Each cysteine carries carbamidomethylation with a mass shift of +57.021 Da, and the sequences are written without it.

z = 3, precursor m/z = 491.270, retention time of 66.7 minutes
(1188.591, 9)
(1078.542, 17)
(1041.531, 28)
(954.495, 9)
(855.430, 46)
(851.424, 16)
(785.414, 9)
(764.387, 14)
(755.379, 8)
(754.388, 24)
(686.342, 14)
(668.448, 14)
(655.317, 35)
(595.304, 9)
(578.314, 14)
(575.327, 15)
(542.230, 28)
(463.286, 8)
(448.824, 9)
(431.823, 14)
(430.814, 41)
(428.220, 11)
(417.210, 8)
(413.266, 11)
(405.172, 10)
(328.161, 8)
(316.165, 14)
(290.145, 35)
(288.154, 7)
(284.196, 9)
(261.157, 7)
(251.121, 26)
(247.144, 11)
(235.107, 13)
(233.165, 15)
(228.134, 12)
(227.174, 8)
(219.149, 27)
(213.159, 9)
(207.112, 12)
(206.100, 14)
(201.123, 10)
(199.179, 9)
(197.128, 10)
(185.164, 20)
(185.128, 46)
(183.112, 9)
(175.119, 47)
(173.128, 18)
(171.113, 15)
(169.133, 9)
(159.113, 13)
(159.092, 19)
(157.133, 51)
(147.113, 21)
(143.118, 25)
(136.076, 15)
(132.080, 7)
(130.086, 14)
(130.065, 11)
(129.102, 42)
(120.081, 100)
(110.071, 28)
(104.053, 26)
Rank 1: IAVFSVTVLHDDR
Reliability: confident
Molecular formula: C66H106N18O20
Share of listed intensity explained: 58%
Bond coverage: 11 of 12
Stretches of unproven order: I1-A2
Peak labels:
110.071,imm H
120.081,imm F
143.118,internal AV-CO
157.133,a2
171.113,internal AV
173.128,internal VT-CO
175.119,y1
183.112,internal VT-H2O
185.128,b2
185.164,internal VL-CO
201.123,internal VT
207.112,internal FS-CO
213.159,internal VL
219.149,internal VF-CO
235.107,internal FS
247.144,internal VF
284.196,b3
288.154,internal SVT
290.145,y2
328.161,y5++
405.172,y3
428.220,y7++
542.230,y4
655.317,y5
754.388,y6
855.430,y7
954.495,y8
1041.531,y9
1188.591,y10

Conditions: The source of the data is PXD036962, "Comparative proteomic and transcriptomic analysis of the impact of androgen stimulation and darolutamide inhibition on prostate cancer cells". This one is from Homo sapiens. Recorded for this sample: strain: VCaP; material: prostate cancer cell line. Protease for the digest: trypsin. The measurements used Q Exactive Plus as the mass spectrometer and HCD for fragmentation.